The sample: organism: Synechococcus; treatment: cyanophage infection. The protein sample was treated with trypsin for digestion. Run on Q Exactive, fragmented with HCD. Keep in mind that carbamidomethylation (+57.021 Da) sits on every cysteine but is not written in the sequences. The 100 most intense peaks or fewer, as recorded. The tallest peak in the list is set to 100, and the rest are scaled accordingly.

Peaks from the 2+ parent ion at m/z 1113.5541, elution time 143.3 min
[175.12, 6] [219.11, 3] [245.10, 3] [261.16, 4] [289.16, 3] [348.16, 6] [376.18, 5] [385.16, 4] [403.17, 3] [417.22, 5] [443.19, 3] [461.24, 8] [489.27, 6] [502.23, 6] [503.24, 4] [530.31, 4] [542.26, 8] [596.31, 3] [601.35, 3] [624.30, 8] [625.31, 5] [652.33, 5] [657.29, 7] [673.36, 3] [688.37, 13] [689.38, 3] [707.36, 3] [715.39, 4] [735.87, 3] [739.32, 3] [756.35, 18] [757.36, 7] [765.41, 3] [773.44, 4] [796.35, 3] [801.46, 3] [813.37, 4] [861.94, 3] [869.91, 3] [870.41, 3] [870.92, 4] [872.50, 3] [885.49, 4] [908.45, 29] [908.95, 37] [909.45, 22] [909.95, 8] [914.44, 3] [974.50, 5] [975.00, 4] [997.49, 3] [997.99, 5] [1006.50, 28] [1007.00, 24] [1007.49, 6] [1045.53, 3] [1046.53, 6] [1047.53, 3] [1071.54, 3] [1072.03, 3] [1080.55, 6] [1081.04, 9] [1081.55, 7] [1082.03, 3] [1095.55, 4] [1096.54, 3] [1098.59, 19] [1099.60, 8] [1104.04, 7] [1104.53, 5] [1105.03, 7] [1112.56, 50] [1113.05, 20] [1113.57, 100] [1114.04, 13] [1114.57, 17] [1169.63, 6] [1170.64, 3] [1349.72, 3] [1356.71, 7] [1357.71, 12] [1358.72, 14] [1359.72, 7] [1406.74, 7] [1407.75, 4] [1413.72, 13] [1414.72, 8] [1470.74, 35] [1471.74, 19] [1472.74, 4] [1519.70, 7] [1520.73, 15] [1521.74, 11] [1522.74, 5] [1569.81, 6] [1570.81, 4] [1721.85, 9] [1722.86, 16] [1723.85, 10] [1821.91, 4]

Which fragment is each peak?
y1 +R = 175.12, y2 +N = 289.16, y3 +Q = 417.22, y4 +L = 530.31, y5 +A = 601.35, y6 +S = 688.37, y7 +I = 801.46, y8 +A = 872.50, y10 +PE = 1098.59, y11 +A = 1169.63, y13 +PM[Oxidation] = 1413.72, y13^2 = 707.36, y14 +G = 1470.74, y14^2 = 735.87, y15 +V = 1569.81, y18^2 +SGN = 914.44, y20^2 +PS = 1006.50, b7 = 657.29, b8 +V = 756.35, b9 +G = 813.37, y13-CH4SO = 1349.72, y14-CH4SO = 1406.74, y17-H2O = 1722.86, y17-H2O^2 = 861.94, y20-CH4SO^2 = 974.50, y20-H2O^2 = 997.49, y20-NH3^2 = 997.99, b8-NH3 = 739.32, b9-NH3 = 796.35, b16-H2O = 1520.73, prec-CH4SO^2 = 1081.55, PM[Oxidation] internal = 245.10, PSSGN internal = 443.19, PSSGNV internal = 542.26, b8+i = 757.36, y20-CH4SO^2+i = 975.00, y20^2+i = 1007.00, y20^2+2i = 1007.49, y10+i = 1099.60, y11+i = 1170.64, y14-CH4SO+i = 1407.75, y13+i = 1414.72, y14+i = 1471.74, y14+2i = 1472.74, b16-H2O+i = 1521.74, b16-H2O+2i = 1522.74, y15+i = 1570.81, y17-H2O+i = 1723.85

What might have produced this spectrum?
{"VDPSSGNVGPM[Oxidation]APEAISALQNR": "90%"}